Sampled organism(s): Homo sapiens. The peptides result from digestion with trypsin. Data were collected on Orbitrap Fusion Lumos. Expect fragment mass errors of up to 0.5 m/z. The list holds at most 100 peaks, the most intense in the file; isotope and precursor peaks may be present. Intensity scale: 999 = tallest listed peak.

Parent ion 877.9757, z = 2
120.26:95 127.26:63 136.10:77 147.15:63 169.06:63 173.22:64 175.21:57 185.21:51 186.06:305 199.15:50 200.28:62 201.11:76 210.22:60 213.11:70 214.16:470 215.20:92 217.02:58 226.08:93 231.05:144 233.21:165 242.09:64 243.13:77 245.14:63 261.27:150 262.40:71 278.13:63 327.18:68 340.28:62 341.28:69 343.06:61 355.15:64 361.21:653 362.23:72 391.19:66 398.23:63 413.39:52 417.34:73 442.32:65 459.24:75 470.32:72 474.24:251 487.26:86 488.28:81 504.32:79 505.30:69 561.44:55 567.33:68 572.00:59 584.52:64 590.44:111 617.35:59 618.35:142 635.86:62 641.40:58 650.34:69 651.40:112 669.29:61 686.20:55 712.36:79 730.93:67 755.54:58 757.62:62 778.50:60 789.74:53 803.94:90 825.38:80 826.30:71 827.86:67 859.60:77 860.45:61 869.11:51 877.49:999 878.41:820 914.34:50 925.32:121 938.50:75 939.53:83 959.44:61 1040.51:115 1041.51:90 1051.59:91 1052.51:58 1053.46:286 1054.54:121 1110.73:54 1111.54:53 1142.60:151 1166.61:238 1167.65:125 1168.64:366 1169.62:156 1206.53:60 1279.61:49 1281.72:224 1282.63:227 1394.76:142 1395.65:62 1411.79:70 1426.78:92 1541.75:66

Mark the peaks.
y2 +DP (231.05) | y6 (669.29) | y7 +R (825.38) | y8 +N (939.53) | y8(2+) (470.32) | y9 +T (1040.51) | y10 +A (1111.54) | y11 +G (1168.64) | y12 +I (1281.72) | y13 +I (1394.76) | y14 +F (1541.75) | b2 +NV (214.16) | b3 +F (361.21) | b4 +I (474.24) | b13 (1411.79) | y2-18 (213.11) | b11-17 (1166.61) | a2 (186.06) | parent-18(2+) (869.11) | b3 iso1 (362.23) | y9 iso1 (1041.51) | b11-17 iso1 (1167.65) | y11 iso1 (1169.62) | y12 iso1 (1282.63) | y13 iso1 (1395.65)

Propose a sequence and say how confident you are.
NVFIIGATNRPDIIDP
Estimated confidence: confident, 99%
Lower-ranked matches: nothing close

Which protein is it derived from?
Transitional endoplasmic reticulum ATPase (VCP, P55072), residues 616 to 631.